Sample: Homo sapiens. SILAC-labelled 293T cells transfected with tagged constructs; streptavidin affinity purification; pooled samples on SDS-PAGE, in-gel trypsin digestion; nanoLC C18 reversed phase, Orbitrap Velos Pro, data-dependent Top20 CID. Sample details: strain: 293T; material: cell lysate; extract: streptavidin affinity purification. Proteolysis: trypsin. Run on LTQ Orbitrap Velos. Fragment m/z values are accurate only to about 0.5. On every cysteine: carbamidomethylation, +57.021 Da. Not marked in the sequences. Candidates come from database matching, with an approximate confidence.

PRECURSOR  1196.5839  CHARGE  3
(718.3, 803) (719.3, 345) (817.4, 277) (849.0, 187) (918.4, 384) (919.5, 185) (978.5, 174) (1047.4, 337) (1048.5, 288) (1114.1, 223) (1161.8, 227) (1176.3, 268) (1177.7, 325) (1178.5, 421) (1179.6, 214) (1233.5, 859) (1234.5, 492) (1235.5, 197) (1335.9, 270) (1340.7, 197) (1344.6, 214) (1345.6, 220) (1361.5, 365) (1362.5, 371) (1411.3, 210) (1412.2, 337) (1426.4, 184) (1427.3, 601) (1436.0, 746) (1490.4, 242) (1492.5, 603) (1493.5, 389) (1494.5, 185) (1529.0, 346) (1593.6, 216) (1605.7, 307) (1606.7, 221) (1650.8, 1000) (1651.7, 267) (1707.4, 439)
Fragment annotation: y6 (718.3) | y6 iso1 (719.3) | y7 (817.4) | y8 (918.4) | y8 iso1 (919.5) | y9 (1047.4) | b19++ (1114.1) | b20++ (1178.5) | y11 (1233.5) | y11 iso1 (1234.5) | b23++ (1335.9) | y12 (1361.5) | y12 iso1 (1362.5) | y25++ (1411.3) | b25++ (1436.0) | y13 (1492.5) | y13 iso1 (1493.5) | b27++ (1529.0) | b28++ (1593.6) | y14 (1605.7) | y14 iso1 (1606.7) | b29++ (1650.8) | b30++ (1707.4)
Sequence: MFFLIDKVNAFNQD(me)ITALMQGEETVGEEDIR
Match confidence: 0.35
Not ruled out: MFFLIDK(me)VNAFNQDITALMQGEETVGEEDIR, probability 0.30; MFFLID(me)KVNAFNQDITALMQGEETVGEEDIR, probability 0.10
Too few site-determining ions to place the modification firmly.
Observed mass: 3586.730 Da